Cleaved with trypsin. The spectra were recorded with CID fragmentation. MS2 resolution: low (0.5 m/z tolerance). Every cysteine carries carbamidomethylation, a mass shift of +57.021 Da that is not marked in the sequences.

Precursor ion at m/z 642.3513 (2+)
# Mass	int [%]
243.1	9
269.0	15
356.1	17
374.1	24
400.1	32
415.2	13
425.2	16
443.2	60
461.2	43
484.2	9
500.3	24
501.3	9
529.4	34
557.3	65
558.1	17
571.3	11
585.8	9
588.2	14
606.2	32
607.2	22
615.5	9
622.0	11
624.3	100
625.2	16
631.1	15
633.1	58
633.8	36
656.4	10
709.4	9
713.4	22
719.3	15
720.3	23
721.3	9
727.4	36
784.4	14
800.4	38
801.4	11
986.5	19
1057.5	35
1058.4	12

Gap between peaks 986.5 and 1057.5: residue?
The two peaks differ by 71.0; this matches alanine (A), residue mass 71.0.

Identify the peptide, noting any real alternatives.
LLAGESGVGPIDR
Match probability: 99%
Alternative assignments: none found

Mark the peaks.
500.3 → y4
557.3 → y5
656.4 → y6
713.4 → y7
800.4 → y8
986.5 → y10
1057.5 → y11
529.4 → y11²⁺
585.8 → y12²⁺
484.2 → b5
571.3 → b6
727.4 → b8
784.4 → b9
709.4 → b8-H2O
633.1 → p-H2O²⁺
501.3 → y4+i
558.1 → y5+i
801.4 → y8+i
1058.4 → y11+i

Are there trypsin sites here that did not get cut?
Zero missed sites.

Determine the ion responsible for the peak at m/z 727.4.
It is b8 at m/z 727.4: the first 8 residues (LLAGESGV), charge 1+.

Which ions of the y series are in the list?
y4, y5, y6, y7, y8, y10, y11 and y12.

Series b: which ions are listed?
b5, b6, b8 and b9.